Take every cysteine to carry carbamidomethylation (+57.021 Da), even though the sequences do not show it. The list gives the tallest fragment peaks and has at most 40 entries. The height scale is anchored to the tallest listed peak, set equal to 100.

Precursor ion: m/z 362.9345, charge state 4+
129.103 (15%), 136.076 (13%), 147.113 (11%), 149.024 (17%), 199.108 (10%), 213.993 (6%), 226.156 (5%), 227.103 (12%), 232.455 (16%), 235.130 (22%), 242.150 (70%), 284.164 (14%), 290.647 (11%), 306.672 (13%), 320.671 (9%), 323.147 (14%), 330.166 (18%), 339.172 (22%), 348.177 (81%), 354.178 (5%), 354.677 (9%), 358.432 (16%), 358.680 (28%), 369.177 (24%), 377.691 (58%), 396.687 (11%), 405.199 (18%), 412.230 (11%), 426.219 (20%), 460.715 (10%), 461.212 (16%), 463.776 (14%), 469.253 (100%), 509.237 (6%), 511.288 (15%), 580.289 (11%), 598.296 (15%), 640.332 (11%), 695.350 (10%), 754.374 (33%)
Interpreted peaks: 147.113 = y1; 412.230 = y4; 469.253 = y5; 235.130 = y5++; 598.296 = y6; 695.350 = y7; 348.177 = y7++; 232.455 = y7+++; 405.199 = y8++; 226.156 = b2; 511.288 = b5; 640.332 = b6; 320.671 = b6++; 754.374 = b7; 377.691 = b7++; 426.219 = b8++; 129.103 = y1-H2O; 580.289 = y6-H2O; 290.647 = y6-H2O++; 339.172 = y7-H2O++; 396.687 = y8-NH3++; 460.715 = y9-H2O++; 461.212 = y9-NH3++; 369.177 = b7-NH3++; 358.432 = precursor-H2O++++; 358.680 = precursor-NH3++++; 199.108 = PE-CO internal; 227.103 = PE internal; 323.147 = GGAH internal
Best candidate: PKN[Deamidated]GLENPEGGAHK
Certainty: 0.99
Modified residues: deamidation on N3
Error: +2.3 ppm
Explained intensity: 77%
Species: Homo sapiens

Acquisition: The sample originates from Homo sapiens. enzyme=trypsin. Fragmentation: HCD.